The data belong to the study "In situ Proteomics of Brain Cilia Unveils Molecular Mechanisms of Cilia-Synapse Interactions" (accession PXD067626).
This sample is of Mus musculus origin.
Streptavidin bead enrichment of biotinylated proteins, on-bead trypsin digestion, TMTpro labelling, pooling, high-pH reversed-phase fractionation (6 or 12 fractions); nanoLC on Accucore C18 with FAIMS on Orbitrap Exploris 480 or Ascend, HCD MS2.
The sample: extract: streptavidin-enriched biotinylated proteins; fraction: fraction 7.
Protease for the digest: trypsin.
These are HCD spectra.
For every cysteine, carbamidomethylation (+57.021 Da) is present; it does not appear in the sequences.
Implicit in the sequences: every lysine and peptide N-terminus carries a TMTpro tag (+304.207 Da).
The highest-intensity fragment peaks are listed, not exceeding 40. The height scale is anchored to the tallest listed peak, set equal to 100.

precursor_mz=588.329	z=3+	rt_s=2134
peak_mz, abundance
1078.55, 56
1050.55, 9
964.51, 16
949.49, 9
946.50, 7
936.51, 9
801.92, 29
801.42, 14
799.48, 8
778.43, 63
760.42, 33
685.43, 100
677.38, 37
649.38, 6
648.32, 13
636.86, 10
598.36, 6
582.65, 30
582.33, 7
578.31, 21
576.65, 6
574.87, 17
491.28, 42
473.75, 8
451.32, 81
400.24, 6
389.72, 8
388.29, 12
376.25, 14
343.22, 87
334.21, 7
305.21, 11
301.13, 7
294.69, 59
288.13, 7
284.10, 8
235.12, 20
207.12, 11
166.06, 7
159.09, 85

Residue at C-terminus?
The residue is lysine (K).

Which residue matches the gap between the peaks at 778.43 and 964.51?
That is a gap of 186.08, so it matches tryptophan (W) (residue mass 186.08).

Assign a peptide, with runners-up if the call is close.
AN[Deamidated]SVTWNPHK
Posterior probability: 0.99

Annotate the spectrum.
159.09,W immonium
207.12,internal PH-CO
235.12,internal PH
288.13,internal TW
294.69,y2 2+
301.13,internal WN
305.21,cleaved tag
343.22,y3 2+
376.25,b1
400.24,y4 2+
451.32,y1
491.28,b2
578.31,b3
582.33,precursor-H2O 3+
582.65,precursor-NH3 3+
636.86,y8 2+
648.32,b9-NH3 2+
649.38,a4
677.38,b4
685.43,y3
760.42,b5-H2O
778.43,b5
799.48,y4
936.51,a6
946.50,b6-H2O
964.51,b6
1050.55,a7
1078.55,b7